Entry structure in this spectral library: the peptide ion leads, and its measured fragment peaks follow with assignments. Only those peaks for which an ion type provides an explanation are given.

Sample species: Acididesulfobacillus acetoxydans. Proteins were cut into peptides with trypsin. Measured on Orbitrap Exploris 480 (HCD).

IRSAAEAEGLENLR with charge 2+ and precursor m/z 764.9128
175.120, 731 [y1+]
253.168, 519 [b2-NH3+]
270.190, 323 [b2+]
402.248, 414 [y3+]
628.343, 378 [b6+]
699.372, 117 [b7+]
699.858, 126 [y13-NH3++]
701.397, 707 [y6+]
755.908, 742 [precursor-H2O++]
756.403, 913 [precursor-NH3++]
828.428, 533 [b8+]
830.441, 173 [y7+]
885.456, 148 [b9+]
901.475, 598 [y8+]
998.528, 225 [b10+]
1030.524, 269 [y9+]
1101.560, 221 [y10+]
1127.576, 581 [b11+]
1172.598, 273 [y11+]
1241.601, 295 [b12+]
1259.623, 999 [y12+]
1354.700, 280 [b13+]
Conf.: firm, 99%